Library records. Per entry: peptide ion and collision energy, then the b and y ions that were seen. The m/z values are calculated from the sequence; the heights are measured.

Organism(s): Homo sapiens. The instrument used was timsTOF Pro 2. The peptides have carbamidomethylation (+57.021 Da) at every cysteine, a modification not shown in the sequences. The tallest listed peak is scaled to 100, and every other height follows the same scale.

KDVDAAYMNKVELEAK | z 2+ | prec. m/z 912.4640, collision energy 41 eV
458.225 = 74% [b4+]
460.277 = 100% [y4+]
529.262 = 48% [b5+]
589.319 = 68% [y5+]
600.299 = 60% [b6+]
688.388 = 48% [y6+]
763.362 = 60% [b7+]
816.483 = 79% [y7+]
894.403 = 62% [b8+]
930.525 = 9% [y8+]
1008.445 = 65% [b9+]
1061.566 = 41% [y9+]
1224.629 = 10% [y10+]
1235.609 = 33% [b11+]
1295.666 = 85% [y11+]

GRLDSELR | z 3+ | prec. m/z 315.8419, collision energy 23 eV
214.130 = 13% [b2+]
288.203 = 48% [y2+]
327.214 = 28% [b3+]
386.203 = 26% [b7++]
417.246 = 100% [y3+]
442.241 = 73% [b4+]
504.278 = 30% [y4+]
529.273 = 41% [b5+]
619.305 = 38% [y5+]
658.315 = 25% [b6+]
732.389 = 36% [y6+]

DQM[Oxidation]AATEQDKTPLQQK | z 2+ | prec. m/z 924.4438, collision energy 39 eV
275.171 = 40% [y2+]
403.230 = 83% [y3+]
462.165 = 100% [b4+]
613.367 = 56% [y5+]
842.509 = 57% [y7+]
891.351 = 37% [b8+]
957.536 = 45% [y8+]
1214.638 = 40% [y10+]
1235.521 = 35% [b11+]
1315.685 = 50% [y11+]
1386.722 = 10% [y12+]
1445.658 = 46% [b13+]

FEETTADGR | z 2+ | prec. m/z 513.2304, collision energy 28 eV
277.118 = 62% [b2+]
347.167 = 50% [y3+]
406.161 = 65% [b3+]
418.204 = 74% [y4+]
507.209 = 54% [b4+]
519.252 = 54% [y5+]
620.300 = 86% [y6+]
749.342 = 100% [y7+]
878.385 = 46% [y8+]

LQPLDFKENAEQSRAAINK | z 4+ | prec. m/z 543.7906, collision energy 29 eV
242.150 = 43% [b2+]
261.156 = 54% [y2+]
339.203 = 56% [b3+]
374.240 = 36% [y3+]
380.227 = 38% [y7++]
444.257 = 33% [y8++]
508.778 = 30% [y9++]
543.285 = 70% [b9++]
544.296 = 100% [y10++]
601.318 = 86% [y11++]
643.325 = 39% [b11++]
665.839 = 88% [y12++]
672.415 = 46% [y6+]
729.887 = 77% [y13++]
759.447 = 81% [y7+]
803.421 = 27% [y14++]
860.934 = 82% [y15++]
887.506 = 34% [y8+]
899.958 = 17% [b16++]
917.476 = 61% [y16++]
1016.548 = 65% [y9+]
1087.585 = 34% [y10+]
1156.600 = 8% [b10+]
1201.628 = 8% [y11+]
1330.671 = 30% [y12+]

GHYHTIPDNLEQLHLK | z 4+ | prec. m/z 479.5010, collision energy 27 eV
248.109 = 96% [b4++]
358.151 = 64% [b3+]
397.256 = 72% [y3+]
461.214 = 100% [b8++]
495.210 = 34% [b4+]
510.340 = 92% [y4+]
518.236 = 53% [b9++]
596.258 = 25% [b5+]
603.828 = 77% [y10++]
638.398 = 74% [y5+]
709.342 = 29% [b6+]
767.441 = 57% [y6+]
921.421 = 76% [b8+]
994.568 = 19% [y8+]
1035.464 = 30% [b9+]
1109.595 = 42% [y9+]
1405.650 = 53% [b12+]

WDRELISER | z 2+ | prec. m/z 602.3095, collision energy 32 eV
304.162 = 57% [y2+]
391.194 = 50% [y3+]
458.215 = 55% [b3+]
504.278 = 30% [y4+]
587.257 = 40% [b4+]
617.362 = 63% [y5+]
700.341 = 60% [b5+]
746.404 = 64% [y6+]
813.425 = 100% [b6+]
900.457 = 38% [b7+]
1017.532 = 17% [y8+]
1029.500 = 76% [b8+]

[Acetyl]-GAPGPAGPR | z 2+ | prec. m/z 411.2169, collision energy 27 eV
272.172 = 46% [y2+]
325.151 = 41% [b4+]
329.193 = 33% [y3+]
400.230 = 44% [y4+]
493.241 = 20% [b6+]
497.283 = 80% [y5+]
550.262 = 22% [b7+]
554.305 = 100% [y6+]

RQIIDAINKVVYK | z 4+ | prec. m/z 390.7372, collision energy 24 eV
285.167 = 58% [b2+]
310.176 = 86% [y2+]
398.251 = 100% [b3+]
409.245 = 76% [y3+]
432.271 = 82% [y7++]
508.313 = 89% [y4+]
525.303 = 96% [y9++]
576.348 = 52% [b10++]
626.362 = 32% [b5+]
636.408 = 73% [y5+]
750.451 = 58% [y6+]
863.535 = 70% [y7+]
1049.599 = 53% [y9+]